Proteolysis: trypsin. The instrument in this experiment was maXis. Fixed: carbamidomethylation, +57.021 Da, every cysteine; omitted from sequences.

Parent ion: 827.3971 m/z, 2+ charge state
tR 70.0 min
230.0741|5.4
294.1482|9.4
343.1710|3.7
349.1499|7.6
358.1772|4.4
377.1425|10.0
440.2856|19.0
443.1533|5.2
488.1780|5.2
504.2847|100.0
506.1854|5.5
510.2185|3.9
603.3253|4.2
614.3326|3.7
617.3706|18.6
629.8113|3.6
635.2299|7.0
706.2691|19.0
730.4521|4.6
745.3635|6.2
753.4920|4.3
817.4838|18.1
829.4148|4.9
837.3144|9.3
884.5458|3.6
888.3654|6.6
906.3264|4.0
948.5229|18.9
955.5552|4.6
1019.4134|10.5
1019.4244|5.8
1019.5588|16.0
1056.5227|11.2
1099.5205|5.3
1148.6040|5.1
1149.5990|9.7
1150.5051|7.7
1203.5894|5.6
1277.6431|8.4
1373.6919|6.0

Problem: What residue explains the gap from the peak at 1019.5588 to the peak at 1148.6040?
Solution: The residue mass of glutamate (E) is 129.0426, which matches the gap of 129.0452.

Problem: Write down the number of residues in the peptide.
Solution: 15 residues long.

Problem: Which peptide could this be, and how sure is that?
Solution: DGGFEEAMSLLPIM(ox)K (very high)

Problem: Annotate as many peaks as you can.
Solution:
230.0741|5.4 b3
294.1482|9.4 y2
343.1710|3.7 ?
349.1499|7.6 a4
358.1772|4.4 int(PIM(ox))
377.1425|10.0 b4
440.2856|19.0 y4-CH4SO
443.1533|5.2 ?
488.1780|5.2 b5-H2O
504.2847|100.0 y4
506.1854|5.5 b5
510.2185|3.9 ?
603.3253|4.2 ?
614.3326|3.7 ?
617.3706|18.6 y5
629.8113|3.6 ?
635.2299|7.0 b6
706.2691|19.0 b7
730.4521|4.6 y6
745.3635|6.2 ?
753.4920|4.3 ?
817.4838|18.1 y7
829.4148|4.9 ?
837.3144|9.3 b8
884.5458|3.6 ?
888.3654|6.6 ?
906.3264|4.0 b9-H2O
948.5229|18.9 y8
955.5552|4.6 ?
1019.4134|10.5 b10-H2O
1019.4244|5.8 ?
1019.5588|16.0 y9
1056.5227|11.2 ?
1099.5205|5.3 ?
1148.6040|5.1 y10
1149.5990|9.7 ?
1150.5051|7.7 b11
1203.5894|5.6 ?
1277.6431|8.4 y11
1373.6919|6.0 ?

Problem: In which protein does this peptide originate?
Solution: Pentatricopeptide repeat-containing protein At3g02490, mitochondrial (C24_LOCUS22266, A0A5S9Y4W8), residues 556 to 570; it is shared, with other genes numbering 2.

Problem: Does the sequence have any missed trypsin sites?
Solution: No, none.